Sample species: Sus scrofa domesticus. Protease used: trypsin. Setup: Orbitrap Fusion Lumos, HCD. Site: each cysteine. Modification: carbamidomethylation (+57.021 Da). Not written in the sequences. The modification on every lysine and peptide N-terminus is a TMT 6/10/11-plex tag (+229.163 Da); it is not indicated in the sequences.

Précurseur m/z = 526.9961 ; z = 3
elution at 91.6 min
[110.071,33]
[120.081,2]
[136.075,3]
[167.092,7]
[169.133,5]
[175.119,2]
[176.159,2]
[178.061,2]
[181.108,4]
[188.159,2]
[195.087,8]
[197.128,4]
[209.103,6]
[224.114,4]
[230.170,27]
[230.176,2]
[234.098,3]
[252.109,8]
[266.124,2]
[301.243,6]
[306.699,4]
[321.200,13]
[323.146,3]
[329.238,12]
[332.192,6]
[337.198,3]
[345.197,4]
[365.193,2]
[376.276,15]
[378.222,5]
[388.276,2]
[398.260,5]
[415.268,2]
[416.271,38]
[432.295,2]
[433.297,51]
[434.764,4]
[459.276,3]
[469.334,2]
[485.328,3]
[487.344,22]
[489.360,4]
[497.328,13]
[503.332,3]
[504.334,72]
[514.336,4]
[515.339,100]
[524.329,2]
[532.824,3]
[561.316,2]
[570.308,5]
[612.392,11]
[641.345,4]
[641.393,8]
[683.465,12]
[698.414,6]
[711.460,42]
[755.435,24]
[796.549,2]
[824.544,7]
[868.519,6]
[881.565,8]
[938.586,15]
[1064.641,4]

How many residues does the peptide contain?
The peptide has 12 residues.

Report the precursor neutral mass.
Using (m/z − 1.00728) × 3, the mass is 1577.966 Da.

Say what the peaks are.
y1 = 376.276, y2 = 433.297, y3 = 504.334, y4 = 641.393, y4^2 = 321.200, y5 = 698.414, y6 = 755.435, y6^2 = 378.222, y7 = 868.519, y7^2 = 434.764, y9 = 1064.641, y9^2 = 532.824, b1 = 329.238, b2 = 416.271, b3 = 515.339, b4 = 612.392, b5 = 711.460, b6 = 824.544, b7 = 881.565, b8 = 938.586, b2-H2O = 398.260, b3-H2O = 497.328, a1 = 301.243, a2 = 388.276, a3 = 487.344, a5 = 683.465, a6 = 796.549, int(GH-CO) = 167.092, int(VP-CO) = 169.133, int(HA-CO) = 181.108, int(GH) = 195.087, int(VP) = 197.128, int(HA) = 209.103, int(GGH) = 252.109, int(GHA) = 266.124, int(GGHA) = 323.146, int(IGGH) = 365.193, int(PVIGGH) = 561.316, imm H = 110.071, cleaved tag = 230.170

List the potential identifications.
- VSVPVIGGHAGK (prob. 0.99)

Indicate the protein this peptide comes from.
Malate dehydrogenase, mitochondrial (MDH2, P00346), residues 192 to 203; number of other genes with the same peptide: 10.